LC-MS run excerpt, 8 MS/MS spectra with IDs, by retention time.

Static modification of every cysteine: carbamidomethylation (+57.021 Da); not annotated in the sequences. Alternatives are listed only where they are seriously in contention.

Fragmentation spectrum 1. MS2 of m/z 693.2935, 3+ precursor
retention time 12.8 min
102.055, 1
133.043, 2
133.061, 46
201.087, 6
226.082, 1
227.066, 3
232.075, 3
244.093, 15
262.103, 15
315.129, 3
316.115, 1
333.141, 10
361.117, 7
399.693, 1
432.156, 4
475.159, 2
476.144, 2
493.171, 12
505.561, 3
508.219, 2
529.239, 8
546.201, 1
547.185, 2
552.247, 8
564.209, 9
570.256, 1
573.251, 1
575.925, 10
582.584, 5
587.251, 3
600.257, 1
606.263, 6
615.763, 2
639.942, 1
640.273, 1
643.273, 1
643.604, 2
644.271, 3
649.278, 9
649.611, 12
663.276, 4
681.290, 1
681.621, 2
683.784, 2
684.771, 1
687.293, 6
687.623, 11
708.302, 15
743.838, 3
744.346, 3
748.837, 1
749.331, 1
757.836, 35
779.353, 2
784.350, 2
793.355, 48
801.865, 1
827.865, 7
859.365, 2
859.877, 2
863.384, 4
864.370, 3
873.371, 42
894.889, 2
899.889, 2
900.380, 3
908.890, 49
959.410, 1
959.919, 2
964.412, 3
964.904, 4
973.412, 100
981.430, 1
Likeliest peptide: KTSEHSQGCGTGGQVACAEN
ID confidence: 0.99
Modifications: only the fixed ones
Mass error: -0.1 ppm
Explained intensity: 81%
Bond coverage: 11 of 19
Matched peaks: 102.055 immonium E; 133.043 immonium C(cam); 133.061 y1; 201.087 internal AE; 232.075 internal AC; 244.093 y2-H2O; 262.103 y2; 315.129 y3-H2O; 316.115 y3-NH3; 333.141 y3; 361.117 internal CAE; 399.693 b7++; 432.156 internal ACAE; 475.159 y4-H2O; 476.144 y4-NH3; 493.171 y4; 508.219 b9++; 546.201 y5-H2O; 547.185 y5-NH3; 564.209 y5; 587.251 b11++; 615.763 b12++; 644.271 b13++; 663.276 y6; 687.293 prec-H2O+++; 687.623 prec-NH3+++; 708.302 b14++; 748.837 b15-H2O++; 749.331 b15-H2O++ iso1; 757.836 b15++; 784.350 b16-H2O++; 793.355 b16++; 864.370 b17-H2O++; 873.371 b17++; 899.889 b18-H2O++; 900.380 b18-NH3++; 908.890 b18++; 964.412 b19-H2O++; 964.904 b19-NH3++; 973.412 b19++

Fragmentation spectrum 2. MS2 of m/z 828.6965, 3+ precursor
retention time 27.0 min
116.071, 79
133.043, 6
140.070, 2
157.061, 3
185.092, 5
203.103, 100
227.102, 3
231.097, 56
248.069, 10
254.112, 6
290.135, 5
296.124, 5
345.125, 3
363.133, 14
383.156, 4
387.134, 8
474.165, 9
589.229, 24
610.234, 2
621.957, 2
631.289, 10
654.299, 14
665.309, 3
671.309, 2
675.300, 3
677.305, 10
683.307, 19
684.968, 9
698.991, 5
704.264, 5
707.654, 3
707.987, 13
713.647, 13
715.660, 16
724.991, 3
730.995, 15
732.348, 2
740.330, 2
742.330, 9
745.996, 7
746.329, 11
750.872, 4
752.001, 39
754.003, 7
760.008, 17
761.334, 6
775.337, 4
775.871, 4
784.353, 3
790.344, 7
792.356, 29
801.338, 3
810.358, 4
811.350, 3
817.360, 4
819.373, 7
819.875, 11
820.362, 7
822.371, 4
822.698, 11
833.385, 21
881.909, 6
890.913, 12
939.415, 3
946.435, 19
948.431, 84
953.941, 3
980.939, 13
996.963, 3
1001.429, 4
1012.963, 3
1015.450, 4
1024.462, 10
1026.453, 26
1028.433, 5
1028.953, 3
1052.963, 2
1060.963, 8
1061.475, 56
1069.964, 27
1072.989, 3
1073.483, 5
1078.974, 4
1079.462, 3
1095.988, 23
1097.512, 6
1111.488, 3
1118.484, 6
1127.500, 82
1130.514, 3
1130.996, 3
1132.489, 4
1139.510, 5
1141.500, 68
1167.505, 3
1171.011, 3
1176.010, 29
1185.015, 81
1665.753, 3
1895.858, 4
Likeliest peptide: TEPTGSQPDRHYNPSLDPECSP
ID confidence: 0.90
Modifications: only the fixed ones
Mass error: +0.7 ppm
Explained intensity: 65%
Bond coverage: 10 of 21
Matched peaks: 116.071 y1; 133.043 immonium C(cam); 185.092 y2-H2O; 203.103 y2; 227.102 internal EP; 231.097 b2; 248.069 internal CS; 345.125 y3-H2O; 363.133 y3; 387.134 internal PEC; 474.165 y4-H2O; 589.229 y5; 683.307 b7-H2O; 704.264 y6; 742.330 b13++; 752.001 y20+++; 822.698 prec-H2O+++; 881.909 b16-H2O++; 890.913 b16++; 939.415 b17-H2O++; 948.431 b17++; 996.963 b18++; 1001.429 y9; 1028.433 y18++; 1052.963 b19-NH3++; 1061.475 b19++; 1069.964 y19-H2O++; 1078.974 y19++; 1118.484 y20-H2O++; 1127.500 y20++; 1132.489 b20-H2O++; 1141.500 b20++; 1176.010 b21-H2O++; 1185.015 b21++; 1895.858 b17

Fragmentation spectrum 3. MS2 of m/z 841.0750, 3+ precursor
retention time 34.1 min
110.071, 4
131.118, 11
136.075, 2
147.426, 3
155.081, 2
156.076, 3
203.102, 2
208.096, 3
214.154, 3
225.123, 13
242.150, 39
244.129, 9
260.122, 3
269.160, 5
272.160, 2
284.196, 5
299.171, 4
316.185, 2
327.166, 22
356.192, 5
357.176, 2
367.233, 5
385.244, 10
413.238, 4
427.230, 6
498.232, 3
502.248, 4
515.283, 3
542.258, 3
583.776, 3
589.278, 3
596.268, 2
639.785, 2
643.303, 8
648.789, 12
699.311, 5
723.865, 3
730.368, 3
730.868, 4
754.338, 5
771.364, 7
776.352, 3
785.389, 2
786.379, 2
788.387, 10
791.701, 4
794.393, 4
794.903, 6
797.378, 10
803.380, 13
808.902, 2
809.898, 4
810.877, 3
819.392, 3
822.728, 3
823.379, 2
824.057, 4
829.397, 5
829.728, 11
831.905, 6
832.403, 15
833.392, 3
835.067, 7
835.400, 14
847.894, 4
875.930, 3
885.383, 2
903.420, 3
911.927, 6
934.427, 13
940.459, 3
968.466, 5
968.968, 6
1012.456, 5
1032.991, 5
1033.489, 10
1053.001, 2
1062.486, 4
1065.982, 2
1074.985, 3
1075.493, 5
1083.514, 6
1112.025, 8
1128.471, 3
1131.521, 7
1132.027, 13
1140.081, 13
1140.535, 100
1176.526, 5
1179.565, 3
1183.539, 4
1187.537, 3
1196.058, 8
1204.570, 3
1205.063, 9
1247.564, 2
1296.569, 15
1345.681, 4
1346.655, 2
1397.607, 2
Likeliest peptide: IQGGTEIQRGSFANQYQTDASHL
ID confidence: 0.99
Modifications: none
Mass error: +1.5 ppm
Explained intensity: 56%
Bond coverage: 18 of 22
Matched peaks: 110.071 immonium H; 136.075 immonium Y; 214.154 a2; 225.123 b2-NH3; 242.150 b2; 269.160 y2; 299.171 b3; 356.192 b4; 427.230 y4; 542.258 y5; 643.303 y6; 730.368 b14++; 730.868 b14++ iso1; 754.338 y7-NH3; 771.364 y7; 785.389 b15-H2O++; 794.393 b15++; 803.380 y22+++; 835.067 prec-H2O+++; 835.400 prec-NH3+++; 847.894 y15++; 875.930 b16++; 903.420 y16-NH3++; 911.927 y16++; 934.427 y8; 968.466 y17++; 968.968 y17++ iso1; 1032.991 y18++; 1033.489 y18++ iso1; 1062.486 y9; 1083.514 b20++; 1112.025 y20++; 1131.521 y21-H2O++; 1132.027 y21-NH3++; 1140.535 y21++; 1176.526 y10; 1196.058 y22-NH3++; 1204.570 y22++; 1205.063 y22++ iso1; 1247.564 y11; 1345.681 b13

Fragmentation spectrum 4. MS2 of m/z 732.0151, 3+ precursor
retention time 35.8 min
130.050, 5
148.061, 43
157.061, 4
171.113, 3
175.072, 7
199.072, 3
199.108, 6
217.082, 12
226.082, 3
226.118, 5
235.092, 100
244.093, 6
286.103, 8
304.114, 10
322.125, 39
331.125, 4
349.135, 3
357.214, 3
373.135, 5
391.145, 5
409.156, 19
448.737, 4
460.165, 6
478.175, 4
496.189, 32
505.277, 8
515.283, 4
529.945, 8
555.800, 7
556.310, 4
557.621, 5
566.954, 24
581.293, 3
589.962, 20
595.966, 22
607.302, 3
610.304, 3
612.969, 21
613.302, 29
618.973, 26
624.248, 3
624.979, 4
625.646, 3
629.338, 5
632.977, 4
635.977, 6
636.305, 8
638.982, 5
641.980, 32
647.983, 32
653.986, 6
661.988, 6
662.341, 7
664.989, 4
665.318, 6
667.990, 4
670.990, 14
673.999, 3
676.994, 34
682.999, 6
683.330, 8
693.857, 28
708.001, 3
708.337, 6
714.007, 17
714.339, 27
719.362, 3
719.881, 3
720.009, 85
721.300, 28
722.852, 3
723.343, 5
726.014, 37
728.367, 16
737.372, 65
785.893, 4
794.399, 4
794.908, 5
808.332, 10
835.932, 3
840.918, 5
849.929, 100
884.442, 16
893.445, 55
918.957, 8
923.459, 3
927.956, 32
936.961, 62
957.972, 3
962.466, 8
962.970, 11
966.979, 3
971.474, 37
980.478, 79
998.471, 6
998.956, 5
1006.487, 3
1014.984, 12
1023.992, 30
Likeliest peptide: PTTSKFPHLTFESPQSSSSE
ID confidence: 0.99
Modifications: none
Mass error: +0.4 ppm
Explained intensity: 61%
Bond coverage: 14 of 19
Matched peaks: 130.050 y1-H2O; 148.061 y1; 157.061 internal SS-H2O; 171.113 a2; 175.072 internal SS; 199.108 b2; 217.082 y2-H2O; 226.118 internal PQ; 235.092 y2; 304.114 y3-H2O; 322.125 y3; 349.135 internal SSSS; 391.145 y4-H2O; 409.156 y4; 448.737 b8++; 478.175 y5-H2O; 496.189 y5; 505.277 b9++; 515.283 b5; 555.800 b10++; 624.248 y6; 629.338 b11++; 693.857 b12++; 721.300 y7; 726.014 prec-H2O+++; 728.367 b13-H2O++; 737.372 b13++; 785.893 b14++; 808.332 y8; 840.918 b15-H2O++; 849.929 b15++; 884.442 b16-H2O++; 893.445 b16++; 927.956 b17-H2O++; 936.961 b17++; 971.474 b18-H2O++; 980.478 b18++; 998.471 y18++; 1014.984 b19-H2O++; 1023.992 b19++

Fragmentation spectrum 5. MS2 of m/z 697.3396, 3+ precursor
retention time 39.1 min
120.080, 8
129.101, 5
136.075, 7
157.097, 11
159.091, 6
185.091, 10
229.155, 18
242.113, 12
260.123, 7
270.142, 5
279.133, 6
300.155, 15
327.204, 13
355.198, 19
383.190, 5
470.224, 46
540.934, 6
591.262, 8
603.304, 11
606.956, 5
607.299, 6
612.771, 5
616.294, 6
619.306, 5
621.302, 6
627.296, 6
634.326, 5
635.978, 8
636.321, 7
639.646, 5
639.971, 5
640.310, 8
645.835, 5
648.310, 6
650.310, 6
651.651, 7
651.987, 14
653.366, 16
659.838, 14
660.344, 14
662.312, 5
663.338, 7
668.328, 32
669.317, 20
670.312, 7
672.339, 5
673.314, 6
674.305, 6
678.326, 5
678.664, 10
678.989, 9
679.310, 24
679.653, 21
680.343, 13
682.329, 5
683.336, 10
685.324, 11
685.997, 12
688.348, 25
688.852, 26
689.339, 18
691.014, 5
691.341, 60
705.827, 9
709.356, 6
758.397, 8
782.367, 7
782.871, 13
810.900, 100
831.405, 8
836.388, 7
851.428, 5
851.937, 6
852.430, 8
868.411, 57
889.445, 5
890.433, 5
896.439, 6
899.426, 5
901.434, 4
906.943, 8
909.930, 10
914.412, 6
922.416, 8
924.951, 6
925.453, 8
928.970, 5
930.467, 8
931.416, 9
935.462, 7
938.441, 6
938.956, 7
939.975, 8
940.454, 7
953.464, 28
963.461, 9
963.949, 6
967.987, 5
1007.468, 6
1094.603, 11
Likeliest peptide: SPGLDPLGSSETLWSHRGGH
ID confidence: 0.90
Modifications: none
Mass error: -0.4 ppm
Explained intensity: 39%
Bond coverage: 8 of 19
Matched peaks: 157.097 a2; 159.091 immonium W; 185.091 b2; 242.113 b3; 327.204 a4; 355.198 b4; 383.190 internal PGLD; 470.224 b5; 635.978 y18+++; 650.310 y6; 668.328 y19+++; 691.341 prec-H2O+++; 705.827 y13++; 810.900 y15++; 836.388 y7; 868.411 y16++; 924.951 y17++; 925.453 y17++ iso1; 953.464 y18++

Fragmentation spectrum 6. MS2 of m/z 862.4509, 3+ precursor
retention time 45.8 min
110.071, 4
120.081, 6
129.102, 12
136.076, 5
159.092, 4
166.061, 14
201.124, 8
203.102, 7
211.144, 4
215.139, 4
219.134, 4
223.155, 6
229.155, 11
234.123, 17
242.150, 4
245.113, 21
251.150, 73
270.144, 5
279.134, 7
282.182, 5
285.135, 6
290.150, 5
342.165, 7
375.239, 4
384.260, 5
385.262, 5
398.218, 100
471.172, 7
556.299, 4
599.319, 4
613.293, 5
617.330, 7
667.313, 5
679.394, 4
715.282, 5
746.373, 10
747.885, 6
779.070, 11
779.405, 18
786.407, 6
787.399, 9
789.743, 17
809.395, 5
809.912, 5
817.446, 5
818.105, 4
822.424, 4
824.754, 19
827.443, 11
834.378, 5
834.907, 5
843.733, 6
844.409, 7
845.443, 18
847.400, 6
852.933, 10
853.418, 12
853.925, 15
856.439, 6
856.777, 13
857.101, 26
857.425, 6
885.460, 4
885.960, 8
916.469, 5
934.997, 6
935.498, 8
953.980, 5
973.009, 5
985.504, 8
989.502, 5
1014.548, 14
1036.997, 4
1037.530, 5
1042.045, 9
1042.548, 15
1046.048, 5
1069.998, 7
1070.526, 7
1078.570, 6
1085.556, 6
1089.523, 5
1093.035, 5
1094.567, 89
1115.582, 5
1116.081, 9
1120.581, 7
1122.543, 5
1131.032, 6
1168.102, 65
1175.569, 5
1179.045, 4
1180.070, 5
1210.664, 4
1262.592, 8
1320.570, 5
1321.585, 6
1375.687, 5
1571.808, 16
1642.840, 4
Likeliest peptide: IHFPLATYAPVISAEKAYHEQLS
ID confidence: 0.99
Modifications: none
Mass error: -0.7 ppm
Explained intensity: 53%
Bond coverage: 15 of 22
Matched peaks: 110.071 immonium H; 120.081 immonium F; 136.076 immonium Y; 201.124 y2-H2O; 211.144 internal PL; 219.134 y2; 223.155 a2; 242.150 internal QL; 251.150 b2; 282.182 internal PLA; 285.135 internal HF; 398.218 b3; 556.299 b10++; 613.293 y5; 617.330 internal PLATYA; 679.394 b6; 779.070 y21+++; 779.405 y21+++ iso1; 786.407 y14++; 824.754 y22+++; 847.400 y7; 856.777 prec-NH3+++; 953.980 y17++; 989.502 y18++; 1014.548 b9; 1037.530 y19-NH3++; 1046.048 y19++; 1085.556 y20-H2O++; 1094.567 y20++; 1168.102 y21++; 1175.569 y10; 1210.664 b11; 1262.592 y11; 1375.687 y12; 1571.808 y14; 1642.840 y15

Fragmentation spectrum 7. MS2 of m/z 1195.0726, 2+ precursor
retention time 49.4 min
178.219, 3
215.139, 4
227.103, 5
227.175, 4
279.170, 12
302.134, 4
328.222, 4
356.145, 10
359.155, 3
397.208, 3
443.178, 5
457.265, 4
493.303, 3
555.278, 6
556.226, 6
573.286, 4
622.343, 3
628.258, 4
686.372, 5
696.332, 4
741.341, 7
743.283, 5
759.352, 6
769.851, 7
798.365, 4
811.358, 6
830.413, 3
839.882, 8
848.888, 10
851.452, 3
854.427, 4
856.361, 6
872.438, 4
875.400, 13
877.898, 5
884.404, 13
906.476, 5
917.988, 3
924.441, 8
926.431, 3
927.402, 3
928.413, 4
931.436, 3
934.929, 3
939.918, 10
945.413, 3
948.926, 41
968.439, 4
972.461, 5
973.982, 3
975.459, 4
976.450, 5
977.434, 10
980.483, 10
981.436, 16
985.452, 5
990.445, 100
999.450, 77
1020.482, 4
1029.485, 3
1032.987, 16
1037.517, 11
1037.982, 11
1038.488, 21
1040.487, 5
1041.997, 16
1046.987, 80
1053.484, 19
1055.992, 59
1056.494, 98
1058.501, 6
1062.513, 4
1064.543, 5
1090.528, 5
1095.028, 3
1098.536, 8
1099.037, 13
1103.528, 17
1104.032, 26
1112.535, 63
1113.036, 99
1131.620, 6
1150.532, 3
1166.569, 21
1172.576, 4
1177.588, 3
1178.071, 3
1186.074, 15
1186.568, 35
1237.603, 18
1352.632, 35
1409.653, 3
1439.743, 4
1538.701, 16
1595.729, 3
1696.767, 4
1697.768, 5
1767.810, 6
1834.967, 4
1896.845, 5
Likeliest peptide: PEESPRDLELADGEGTAETIIF
ID confidence: 0.99
Modifications: none
Mass error: -1.1 ppm
Explained intensity: 77%
Bond coverage: 19 of 21
Matched peaks: 215.139 internal TI; 227.103 b2; 227.175 internal II; 279.170 y2; 302.134 internal TAE; 328.222 internal TII; 356.145 b3; 359.155 internal EGTA; 443.178 b4; 457.265 internal ETII; 493.303 y4; 622.343 y5; 696.332 b6; 769.851 b14++; 798.365 b15++; 811.358 b7; 839.882 b16-H2O++; 848.888 b16++; 851.452 y8; 875.400 b17-H2O++; 884.404 b17++; 924.441 b8; 939.918 b18-H2O++; 948.926 b18++; 973.982 y18++; 990.445 b19-H2O++; 999.450 b19++; 1037.517 y10; 1046.987 b20-H2O++; 1053.484 b9; 1055.992 b20++; 1056.494 b20++ iso1; 1103.528 b21-H2O++; 1104.032 b21-H2O++ iso1; 1112.535 b21++; 1113.036 b21++ iso1; 1166.569 b10; 1186.074 prec-H2O++; 1186.568 prec-NH3++; 1237.603 b11; 1352.632 b12; 1409.653 b13; 1538.701 b14; 1595.729 b15; 1696.767 b16; 1697.768 b16 iso1; 1767.810 b17; 1896.845 b18

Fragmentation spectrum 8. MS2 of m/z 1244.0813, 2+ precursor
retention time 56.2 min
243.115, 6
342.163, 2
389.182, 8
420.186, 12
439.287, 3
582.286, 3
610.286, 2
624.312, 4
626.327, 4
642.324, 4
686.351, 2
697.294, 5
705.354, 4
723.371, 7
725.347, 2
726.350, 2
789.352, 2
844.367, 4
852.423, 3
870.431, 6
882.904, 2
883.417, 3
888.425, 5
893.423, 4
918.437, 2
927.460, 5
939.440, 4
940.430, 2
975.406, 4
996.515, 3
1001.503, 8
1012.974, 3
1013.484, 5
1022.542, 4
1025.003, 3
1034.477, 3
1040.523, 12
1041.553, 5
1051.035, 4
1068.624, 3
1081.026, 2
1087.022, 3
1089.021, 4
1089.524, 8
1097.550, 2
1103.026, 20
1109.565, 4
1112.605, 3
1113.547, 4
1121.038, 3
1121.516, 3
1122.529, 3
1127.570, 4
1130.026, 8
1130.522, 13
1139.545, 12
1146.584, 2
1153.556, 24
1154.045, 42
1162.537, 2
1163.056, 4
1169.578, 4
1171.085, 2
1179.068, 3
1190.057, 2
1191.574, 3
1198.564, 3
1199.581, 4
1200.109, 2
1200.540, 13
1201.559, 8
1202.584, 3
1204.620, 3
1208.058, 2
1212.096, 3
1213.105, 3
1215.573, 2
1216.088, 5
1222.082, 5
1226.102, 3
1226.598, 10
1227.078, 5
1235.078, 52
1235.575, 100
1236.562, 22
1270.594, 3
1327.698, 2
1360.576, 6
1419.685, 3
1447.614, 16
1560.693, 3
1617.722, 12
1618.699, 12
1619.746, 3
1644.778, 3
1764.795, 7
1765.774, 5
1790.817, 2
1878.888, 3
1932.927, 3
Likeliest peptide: VESFFLFGISCPKMFNYHTY
ID confidence: 0.99
Modifications: only the fixed ones
Mass error: +1.7 ppm
Explained intensity: 52%
Bond coverage: 15 of 19
Matched peaks: 420.186 y3; 610.286 b5; 697.294 y5; 705.354 b6-H2O; 723.371 b6; 844.367 y6; 852.423 b7-H2O; 870.431 b7; 882.904 y14++; 927.460 b8; 939.440 y15++; 975.406 y7; 1012.974 y16++; 1013.484 y16++ iso1; 1022.542 b9-H2O; 1034.477 b17++; 1103.026 b18++; 1109.565 b10-H2O; 1121.038 y18-H2O++; 1121.516 y18-NH3++; 1127.570 b10; 1130.026 y18++; 1130.522 y18++ iso1; 1153.556 b19++; 1200.540 y9; 1235.078 prec-H2O++; 1235.575 prec-NH3++; 1360.576 y10; 1447.614 y11; 1560.693 y12; 1617.722 y13; 1764.795 y14

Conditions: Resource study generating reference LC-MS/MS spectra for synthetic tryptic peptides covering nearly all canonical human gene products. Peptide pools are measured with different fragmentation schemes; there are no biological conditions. Sample conditions: run type: standard. The fragments were produced by HCD. The peptides are synthetic standards.